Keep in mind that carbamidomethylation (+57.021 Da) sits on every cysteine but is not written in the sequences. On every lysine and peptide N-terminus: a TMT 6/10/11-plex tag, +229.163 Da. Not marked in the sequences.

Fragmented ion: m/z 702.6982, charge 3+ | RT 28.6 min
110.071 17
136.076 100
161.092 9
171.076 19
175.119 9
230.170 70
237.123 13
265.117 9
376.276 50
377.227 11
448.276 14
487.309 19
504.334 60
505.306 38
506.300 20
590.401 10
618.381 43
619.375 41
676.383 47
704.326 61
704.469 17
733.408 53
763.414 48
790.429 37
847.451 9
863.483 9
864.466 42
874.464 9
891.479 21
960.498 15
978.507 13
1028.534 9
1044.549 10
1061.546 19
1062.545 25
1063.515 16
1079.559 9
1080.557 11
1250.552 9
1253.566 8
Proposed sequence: FAGIDGTSTYTSGDQK, almost certain
Modifications: only the fixed ones
Theoretical neutral mass: 2105.0683 Da
Bond coverage: 12 of 15
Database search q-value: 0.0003
From protein: Transforming growth factor beta-2 proprotein (TGFB2, P61812)
Stretches of unproven order: F1-A2, G3-I4, G13-D14
Fragment matches: immonium Y 136.076; intact tag 230.170; internal TY-CO 237.123; internal TY 265.117; y1 376.276; b2 448.276; y2-NH3 487.309; y2 504.334; b4 618.381; y4 676.383; b5 733.408; y5 763.414; b6 790.429; a7 863.483; y6 864.466; b7 891.479; b8-H2O 960.498; b8 978.507; b9-H2O 1061.546; b9 1079.559; b9 isotope 1080.557

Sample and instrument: Organism(s): Homo sapiens. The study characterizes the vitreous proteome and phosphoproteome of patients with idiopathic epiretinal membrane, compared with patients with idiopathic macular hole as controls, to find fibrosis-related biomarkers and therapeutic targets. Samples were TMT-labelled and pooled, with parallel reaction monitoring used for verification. Sample details: material: vitreous humor. Proteolysis: trypsin. These are HCD spectra acquired on Orbitrap Exploris 480.